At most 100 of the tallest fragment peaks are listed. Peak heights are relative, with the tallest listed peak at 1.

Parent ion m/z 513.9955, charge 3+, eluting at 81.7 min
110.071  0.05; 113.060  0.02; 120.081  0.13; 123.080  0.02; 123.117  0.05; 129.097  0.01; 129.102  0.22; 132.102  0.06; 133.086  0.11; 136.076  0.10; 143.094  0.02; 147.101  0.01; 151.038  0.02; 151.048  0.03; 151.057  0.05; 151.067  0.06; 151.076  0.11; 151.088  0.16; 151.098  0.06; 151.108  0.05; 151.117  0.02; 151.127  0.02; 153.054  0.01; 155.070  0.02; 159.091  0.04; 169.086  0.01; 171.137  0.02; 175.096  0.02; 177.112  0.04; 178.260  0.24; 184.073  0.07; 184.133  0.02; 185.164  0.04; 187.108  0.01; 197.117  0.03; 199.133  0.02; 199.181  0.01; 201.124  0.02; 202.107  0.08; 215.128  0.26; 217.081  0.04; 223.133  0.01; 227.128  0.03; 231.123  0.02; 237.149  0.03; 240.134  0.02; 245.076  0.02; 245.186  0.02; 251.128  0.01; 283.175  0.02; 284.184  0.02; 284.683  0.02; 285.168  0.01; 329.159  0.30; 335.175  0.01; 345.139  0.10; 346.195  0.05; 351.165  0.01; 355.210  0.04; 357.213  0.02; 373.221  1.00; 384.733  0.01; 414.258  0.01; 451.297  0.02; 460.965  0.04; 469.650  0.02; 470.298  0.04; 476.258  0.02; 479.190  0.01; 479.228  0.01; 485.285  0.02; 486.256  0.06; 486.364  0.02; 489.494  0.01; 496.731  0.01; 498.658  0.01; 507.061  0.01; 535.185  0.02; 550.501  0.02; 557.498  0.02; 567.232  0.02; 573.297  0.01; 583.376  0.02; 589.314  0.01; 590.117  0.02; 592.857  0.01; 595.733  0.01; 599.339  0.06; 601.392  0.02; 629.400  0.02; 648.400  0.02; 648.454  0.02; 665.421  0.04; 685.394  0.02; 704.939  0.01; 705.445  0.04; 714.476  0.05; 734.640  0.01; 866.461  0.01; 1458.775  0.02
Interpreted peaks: 132.102: y1 +L; 245.186: y2 +L; 486.364: y4 +KL; 601.392: y5 +D; 714.476: y6 +L; 648.454: y11++; 245.076: b2 +DE; 486.256: b4 +KL; 599.339: b5 +I; 470.298: b8++ +KVL; 648.400: b11++ +DKL; 704.939: b12++ +L; 583.376: y5-H2O; 217.081: a2
Candidate: DEKLIKVLDKLLL (prob. 90%)
Chemical formula: C72H130N16O20; Precursor mass error: -0.0 ppm; Intensity explained: 9%; Residues whose order the peaks leave open: D1-E2, K3-L4, K6-V7, K10-L11

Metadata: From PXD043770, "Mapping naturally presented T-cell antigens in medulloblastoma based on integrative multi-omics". Species sampled: Homo sapiens. Recorded for this sample: material: brain tumor tissue; clinical group: medulloblastoma; extract: HLA class II immunoprecipitation (Tü39 and L243). A protease was not used on the sample before the peptides were measured. The instrument in this experiment was Orbitrap Fusion Lumos; ions were fragmented by HCD.